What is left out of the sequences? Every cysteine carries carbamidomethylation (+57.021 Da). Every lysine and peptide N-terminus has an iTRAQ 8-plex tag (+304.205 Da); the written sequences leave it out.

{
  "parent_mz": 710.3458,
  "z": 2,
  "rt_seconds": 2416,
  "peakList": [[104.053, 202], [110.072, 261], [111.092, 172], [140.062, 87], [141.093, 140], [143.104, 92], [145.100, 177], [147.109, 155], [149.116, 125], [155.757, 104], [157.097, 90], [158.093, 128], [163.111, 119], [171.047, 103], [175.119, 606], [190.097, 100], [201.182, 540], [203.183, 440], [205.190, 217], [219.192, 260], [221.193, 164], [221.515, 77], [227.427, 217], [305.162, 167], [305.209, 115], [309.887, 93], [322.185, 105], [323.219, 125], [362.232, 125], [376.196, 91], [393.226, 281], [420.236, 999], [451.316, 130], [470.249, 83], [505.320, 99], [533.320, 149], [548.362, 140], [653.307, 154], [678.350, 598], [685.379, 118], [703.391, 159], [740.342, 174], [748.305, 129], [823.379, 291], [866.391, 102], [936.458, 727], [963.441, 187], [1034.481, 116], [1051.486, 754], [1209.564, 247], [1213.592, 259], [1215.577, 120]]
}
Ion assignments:
175.119: y1+ +R
322.185: y2+ +F
393.226: y3+ +A
653.307: y5+ +ME
740.342: y6+ +S
420.236: b1+ +D
533.320: b2+ +L
158.093: y1-NH3+
305.162: y2-NH3+
376.196: y3-NH3+
823.379: y7-CH4SO+
936.458: y8-CH4SO+
703.391: b4-CH4SO+
505.320: a2+
678.350: precursor-CH4SO++
104.053: imm. M
Proposed sequence: DLM[Oxidation]SMEAFR (confident, 99%)
Theoretical neutral mass: 1418.6841 Da
Explained intensity: 43%
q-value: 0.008
Organism: Capra hircus
Order taken from the database: M5-E6

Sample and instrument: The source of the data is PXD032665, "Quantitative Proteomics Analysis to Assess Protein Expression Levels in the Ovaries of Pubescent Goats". The sample under study is from Capra hircus. The sample: strain: Anhui white goat; material: ovary; itraq mix: prepubertal and pubertal ovaries. The peptides come from proteins digested with trypsin. Mass spectrometer used: Q Exactive HF.